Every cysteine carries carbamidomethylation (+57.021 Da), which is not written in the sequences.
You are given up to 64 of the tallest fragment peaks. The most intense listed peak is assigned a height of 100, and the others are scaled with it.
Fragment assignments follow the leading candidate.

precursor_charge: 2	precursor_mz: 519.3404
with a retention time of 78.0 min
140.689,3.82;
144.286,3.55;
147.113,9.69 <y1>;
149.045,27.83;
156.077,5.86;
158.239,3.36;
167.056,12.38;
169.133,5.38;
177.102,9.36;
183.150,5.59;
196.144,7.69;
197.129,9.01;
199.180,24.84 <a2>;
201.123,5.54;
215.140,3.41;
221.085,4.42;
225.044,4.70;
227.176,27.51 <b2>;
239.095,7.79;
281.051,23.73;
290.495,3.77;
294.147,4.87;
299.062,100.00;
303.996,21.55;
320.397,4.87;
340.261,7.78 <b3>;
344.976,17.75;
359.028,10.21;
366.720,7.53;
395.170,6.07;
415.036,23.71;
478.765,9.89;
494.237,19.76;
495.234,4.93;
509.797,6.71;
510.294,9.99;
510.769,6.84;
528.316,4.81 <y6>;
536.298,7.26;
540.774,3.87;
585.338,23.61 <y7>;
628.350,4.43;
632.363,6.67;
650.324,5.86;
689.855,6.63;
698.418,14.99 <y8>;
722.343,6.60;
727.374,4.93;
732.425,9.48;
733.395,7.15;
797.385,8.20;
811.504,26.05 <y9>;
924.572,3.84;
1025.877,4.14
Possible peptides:
1. ILLLGPVGAGK 0.99
Mods: none | Mass error: +1.7 ppm | Intensity explained: 22% | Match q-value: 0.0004 | Protein: Interferon induced protein 44 (IFI44, A0A3Q1M1V5) | Protein positions: 184-194

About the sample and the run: Species of origin: Bos taurus. Recorded for this sample: material: hypothalamic arcuate nucleus. The protease here was trypsin. Run on Q Exactive HF, fragmented with HCD.